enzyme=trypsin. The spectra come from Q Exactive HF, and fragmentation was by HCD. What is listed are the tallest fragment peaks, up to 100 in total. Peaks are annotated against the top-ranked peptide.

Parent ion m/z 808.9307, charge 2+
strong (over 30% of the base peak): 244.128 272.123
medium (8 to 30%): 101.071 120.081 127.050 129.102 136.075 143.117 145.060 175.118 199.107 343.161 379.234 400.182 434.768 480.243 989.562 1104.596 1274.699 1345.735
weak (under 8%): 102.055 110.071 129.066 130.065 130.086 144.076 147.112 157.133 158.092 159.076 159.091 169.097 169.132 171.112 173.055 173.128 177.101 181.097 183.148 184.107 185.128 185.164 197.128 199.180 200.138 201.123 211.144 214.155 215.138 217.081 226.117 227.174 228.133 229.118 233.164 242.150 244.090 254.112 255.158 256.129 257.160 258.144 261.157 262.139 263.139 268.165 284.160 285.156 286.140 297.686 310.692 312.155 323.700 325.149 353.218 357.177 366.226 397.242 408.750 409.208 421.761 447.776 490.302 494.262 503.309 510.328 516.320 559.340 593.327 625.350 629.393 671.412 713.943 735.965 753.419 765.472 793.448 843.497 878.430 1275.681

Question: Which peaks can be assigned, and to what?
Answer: 244.13 a2; 272.12 b2; 120.08 immonium F; 989.56 y9; 145.06 a1; 143.12 VA-CO internal; 400.18 b4; 129.10 y1-H2O; 343.16 b3; 1104.60 y10; 480.24 y4; 1345.74 y13; 101.07 AG-CO internal; 1274.70 y12; 242.15 AGI internal; 197.13 PV internal; 793.45 y7; 357.18 AGID internal; 147.11 y1; 169.13 PV-CO internal; 229.12 ID internal; 227.17 LI internal; 199.18 LI-CO internal; 593.33 y5; 171.11 VA internal; 201.12 SL internal; 185.13 IA internal; 130.09 y1-NH3; 228.13 VAG internal; 254.11 b2-H2O; 325.15 b3-H2O; 157.13 IA-CO internal; 284.16 PVS internal; 286.14 GID internal; 397.24 PVSL internal; 173.13 SL-CO internal; 312.16 DPV internal; 173.06 b1; 409.21 y3; 262.14 y2; 510.33 PVSLI internal; 129.07 AG internal

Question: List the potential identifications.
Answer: [+57.0215]-DVAGIDPVSLIAFDK (fairly high)

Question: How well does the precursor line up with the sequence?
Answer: m/z calculated: 808.9301. Resulting error: +0.7 ppm.

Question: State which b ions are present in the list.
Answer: b1, b2, b3 and b4.

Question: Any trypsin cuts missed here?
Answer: Zero missed sites.